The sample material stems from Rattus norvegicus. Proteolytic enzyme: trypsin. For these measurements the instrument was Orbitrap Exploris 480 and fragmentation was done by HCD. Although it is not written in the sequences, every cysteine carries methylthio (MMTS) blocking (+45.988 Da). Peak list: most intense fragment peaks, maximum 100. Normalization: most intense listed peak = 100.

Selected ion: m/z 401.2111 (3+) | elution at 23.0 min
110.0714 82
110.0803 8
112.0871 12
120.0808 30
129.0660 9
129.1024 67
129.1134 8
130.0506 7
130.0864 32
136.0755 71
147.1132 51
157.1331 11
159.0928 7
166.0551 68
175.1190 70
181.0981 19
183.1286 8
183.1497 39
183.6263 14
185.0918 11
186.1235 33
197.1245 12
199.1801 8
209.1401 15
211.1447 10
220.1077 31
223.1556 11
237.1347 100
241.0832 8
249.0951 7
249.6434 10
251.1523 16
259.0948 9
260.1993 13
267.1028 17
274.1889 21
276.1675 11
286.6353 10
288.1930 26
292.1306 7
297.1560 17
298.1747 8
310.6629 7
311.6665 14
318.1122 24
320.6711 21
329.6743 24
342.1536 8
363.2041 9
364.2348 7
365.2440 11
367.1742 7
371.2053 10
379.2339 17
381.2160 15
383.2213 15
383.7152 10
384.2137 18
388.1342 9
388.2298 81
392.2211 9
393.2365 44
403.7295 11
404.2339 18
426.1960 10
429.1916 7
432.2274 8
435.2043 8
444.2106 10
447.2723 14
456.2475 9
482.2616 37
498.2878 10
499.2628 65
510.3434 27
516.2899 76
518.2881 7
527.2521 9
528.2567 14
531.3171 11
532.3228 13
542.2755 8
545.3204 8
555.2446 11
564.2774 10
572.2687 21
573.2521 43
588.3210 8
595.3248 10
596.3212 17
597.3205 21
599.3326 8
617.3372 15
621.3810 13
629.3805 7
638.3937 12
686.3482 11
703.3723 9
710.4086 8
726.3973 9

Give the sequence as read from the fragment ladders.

The precursor at m/z 401.2111 with charge 3+ has a neutral mass of 1200.611 Da.

The y ions, taken from the C-terminus, build up from water plus a proton (19.018):
y1 175.1190: +156.1012 = R
y2 274.1889: +99.0699 = V
y3 388.2298: +114.0409 = N
y4 516.2899: +128.0601 = Q
y5 629.3805: +113.0906 = L/I
MH+ exceeds the last y ion by 572.24, corresponding to a gap, left open

Beginning at a proton (1.007), read the b ions from the N-terminus:
b2 186.1235: +185.1162 = a gap, perhaps G + K
b4 444.2106: +258.0871 = maybe E + E
b5 573.2521: +129.0415 = E
b6 686.3482: +113.0961 = L/I

From these steps alone: [185.1162][258.0871]ELQNVR. Leu and Ile weigh the same, so both are written L.

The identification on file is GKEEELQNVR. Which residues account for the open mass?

185.1162: GK, 185.116 by calculation
258.0871: EE, 258.085 by calculation
Calculated mass 1200.610 Da; observed 1200.611 Da.

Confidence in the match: very high
What each peak is: immonium R-NH3 (112.09); immonium R (129.11); y1 (175.12); b2 (186.12); y2 (274.19); b3-H2O (297.16); y3-NH3 (371.21); int. EEE (388.13); y3 (388.23); b4-H2O (426.20); b4 (444.21); y4-NH3 (499.26); y4 (516.29); b5-H2O (555.24); b5 (573.25); y5 (629.38); b6 (686.35)